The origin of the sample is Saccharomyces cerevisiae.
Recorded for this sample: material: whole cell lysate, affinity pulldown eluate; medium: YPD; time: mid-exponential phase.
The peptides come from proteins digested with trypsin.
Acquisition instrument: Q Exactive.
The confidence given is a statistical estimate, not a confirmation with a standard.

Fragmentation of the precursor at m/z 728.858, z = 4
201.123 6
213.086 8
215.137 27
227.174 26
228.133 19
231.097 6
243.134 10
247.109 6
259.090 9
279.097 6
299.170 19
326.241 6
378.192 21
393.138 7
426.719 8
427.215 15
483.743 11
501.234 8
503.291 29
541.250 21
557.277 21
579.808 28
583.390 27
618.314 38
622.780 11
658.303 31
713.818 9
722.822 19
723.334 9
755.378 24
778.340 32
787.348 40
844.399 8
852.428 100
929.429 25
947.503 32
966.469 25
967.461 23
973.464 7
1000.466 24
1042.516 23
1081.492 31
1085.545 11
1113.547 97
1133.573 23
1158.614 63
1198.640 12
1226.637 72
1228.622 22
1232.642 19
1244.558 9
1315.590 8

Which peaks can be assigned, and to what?
int(TL) (215.14), int(LI) (227.17), b2+ (228.13), int(EE-CO) (231.10), int(EL) (243.13), int(EE) (259.09), int(YD) (279.10), b3+ (299.17), y6++ (378.19), int(YDN) (393.14), y7++ (426.72), y8++ (483.74), y4+ (503.29), y9++ (541.25), b10++ (557.28), y5+ (618.31), y10++ (622.78), y11++ (658.30), y12-H2O++ (713.82), y12++ (722.82), y6+ (755.38), y13-H2O++ (778.34), y13++ (787.35), y7+ (852.43), b8+ (929.43), y8+ (966.47), b9+ (1042.52), y9+ (1081.49), b10+ (1113.55), a11+ (1198.64), b11+ (1226.64), y10+ (1244.56), y11+ (1315.59)

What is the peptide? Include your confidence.
LNASEREELALIEEAYDNPHDTLNR [confident]

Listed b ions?
b2, b3, b8, b9, b10 and b11.